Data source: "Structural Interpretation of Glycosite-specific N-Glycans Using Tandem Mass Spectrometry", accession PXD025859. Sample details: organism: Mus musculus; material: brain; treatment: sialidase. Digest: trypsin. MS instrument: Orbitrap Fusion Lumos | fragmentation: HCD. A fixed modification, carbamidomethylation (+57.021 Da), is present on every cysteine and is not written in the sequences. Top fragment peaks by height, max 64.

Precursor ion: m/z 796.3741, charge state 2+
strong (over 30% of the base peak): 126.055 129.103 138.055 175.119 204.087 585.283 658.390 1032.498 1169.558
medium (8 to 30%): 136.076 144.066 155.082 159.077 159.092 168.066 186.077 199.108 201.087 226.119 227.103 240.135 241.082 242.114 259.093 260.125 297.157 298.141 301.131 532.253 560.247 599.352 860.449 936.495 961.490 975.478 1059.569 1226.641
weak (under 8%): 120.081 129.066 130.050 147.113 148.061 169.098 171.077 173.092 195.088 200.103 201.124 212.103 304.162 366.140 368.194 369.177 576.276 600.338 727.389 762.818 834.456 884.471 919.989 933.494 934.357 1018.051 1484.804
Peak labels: 136.076: imm(Y), 159.077: b2, 175.119: y1, 242.114: b3-H2O, 260.125: b3, 304.162: y2, 532.253: a5, 560.247: b5, 576.276: y10-H2O^2, 585.283: y10^2, 658.390: y5, 860.449: y7, 934.357: b9, 975.478: y8, 1032.498: y9, 1169.558: y10
First choice: TGTYHGDSDLQLER
Chance of being right: 99%
Molecular formula: C66H102N20O26 | Precursor mass error: +3.9 ppm | Bonds covered: 9 of 13 | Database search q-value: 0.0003 | Measured neutral mass: 1590.734 Da | Peptide ends: one end was not made by the enzyme